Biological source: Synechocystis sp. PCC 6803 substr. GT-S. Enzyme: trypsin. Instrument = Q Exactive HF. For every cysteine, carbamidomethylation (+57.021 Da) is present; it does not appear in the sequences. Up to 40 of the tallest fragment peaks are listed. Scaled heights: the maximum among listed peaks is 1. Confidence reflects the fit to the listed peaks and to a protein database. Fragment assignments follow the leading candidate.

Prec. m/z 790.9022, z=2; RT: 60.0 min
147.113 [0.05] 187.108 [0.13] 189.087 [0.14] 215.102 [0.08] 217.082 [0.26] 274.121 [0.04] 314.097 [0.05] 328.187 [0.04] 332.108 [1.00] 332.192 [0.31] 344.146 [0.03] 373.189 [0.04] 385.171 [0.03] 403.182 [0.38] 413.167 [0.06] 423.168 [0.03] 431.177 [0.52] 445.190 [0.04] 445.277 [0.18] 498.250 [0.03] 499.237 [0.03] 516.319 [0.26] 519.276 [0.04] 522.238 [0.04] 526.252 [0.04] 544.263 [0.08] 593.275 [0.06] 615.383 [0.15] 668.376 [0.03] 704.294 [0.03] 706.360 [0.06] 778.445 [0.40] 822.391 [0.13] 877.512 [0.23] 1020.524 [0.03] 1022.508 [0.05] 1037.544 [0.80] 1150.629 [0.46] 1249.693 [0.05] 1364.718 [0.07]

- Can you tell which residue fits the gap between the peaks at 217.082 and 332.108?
  Observed difference: 115.026. Matching residue: aspartate (D). Residue mass: 115.027.

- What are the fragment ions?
  b3 332.108; y9 1037.544; b4 431.177; y10 1150.629; y7 778.445; a4 403.182; y3 332.192; b2 217.082; y5 516.319; y8 877.512; y4 445.277; y6 615.383; a2 189.087; DV-CO internal 187.108; b5 544.263; DV internal 215.102; y12 1364.718; b4-H2O 413.167; y1 147.113; y11 1249.693; b3-H2O 314.097; IC internal 274.121; y9++ 519.276; VIC internal 373.189; b5-H2O 526.252; CVYV internal 522.238; DVI internal 328.187; CVY internal 423.168; b6 704.294; y9-NH3 1020.524; EDV internal 344.146

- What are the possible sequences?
  SEDVICVYVAIGQK
Probability: 99%
Other contenders: none